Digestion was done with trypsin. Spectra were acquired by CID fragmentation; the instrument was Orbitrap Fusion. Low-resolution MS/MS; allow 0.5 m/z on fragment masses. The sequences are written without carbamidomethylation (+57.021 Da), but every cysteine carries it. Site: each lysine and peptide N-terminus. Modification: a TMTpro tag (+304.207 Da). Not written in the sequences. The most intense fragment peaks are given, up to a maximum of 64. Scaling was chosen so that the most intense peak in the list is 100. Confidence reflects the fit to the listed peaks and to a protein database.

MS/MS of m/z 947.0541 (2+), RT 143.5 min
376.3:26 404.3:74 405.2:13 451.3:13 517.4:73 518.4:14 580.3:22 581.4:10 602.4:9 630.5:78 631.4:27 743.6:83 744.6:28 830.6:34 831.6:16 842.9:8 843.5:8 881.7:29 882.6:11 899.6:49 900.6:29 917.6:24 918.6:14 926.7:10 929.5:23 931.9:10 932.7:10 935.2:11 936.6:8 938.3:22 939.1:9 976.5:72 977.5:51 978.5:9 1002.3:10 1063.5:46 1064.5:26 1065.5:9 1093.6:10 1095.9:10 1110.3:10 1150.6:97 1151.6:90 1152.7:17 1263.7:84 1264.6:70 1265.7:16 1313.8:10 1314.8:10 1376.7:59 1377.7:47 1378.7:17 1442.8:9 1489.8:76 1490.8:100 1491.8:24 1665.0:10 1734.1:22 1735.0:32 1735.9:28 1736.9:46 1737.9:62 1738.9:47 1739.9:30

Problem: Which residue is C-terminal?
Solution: That is arginine (R).

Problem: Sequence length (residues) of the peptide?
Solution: Number of residues: 14.

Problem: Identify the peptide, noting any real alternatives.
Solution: VLLLSSPGLEELYR
Est. probability: 99%
Not ruled out: none close

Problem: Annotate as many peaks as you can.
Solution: 1150.6 [y10]; 1263.7 [y11]; 743.6 [b4]; 630.5 [b3]; 1489.8 [y13]; 404.3 [b1]; 517.4 [b2]; 976.5 [y8]; 1264.6 [y11 isotope]; 1376.7 [y12]; 977.5 [y8 isotope]; 899.6 [b6-H2O]; 1377.7 [y12 isotope]; 1063.5 [y9]; 830.6 [b5]; 900.6 [b6-H2O isotope]; 744.6 [b4 isotope]; 631.4 [b3 isotope]; 1064.5 [y9 isotope]; 376.3 [a1]; 917.6 [b6]; 580.3 [y4]; 938.3 [precursor-H2O++]; 831.6 [b5 isotope]; 918.6 [b6 isotope]; 518.4 [b2 isotope]; 451.3 [y3]; 405.2 [b1 isotope]; 1313.8 [b10]; 581.4 [y4 isotope]; 602.4 [a3]; 1442.8 [b11]

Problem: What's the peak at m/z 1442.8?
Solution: m/z 1442.8, ion b11, the first 11 residues (VLLLSSPGLEE), charge 1+.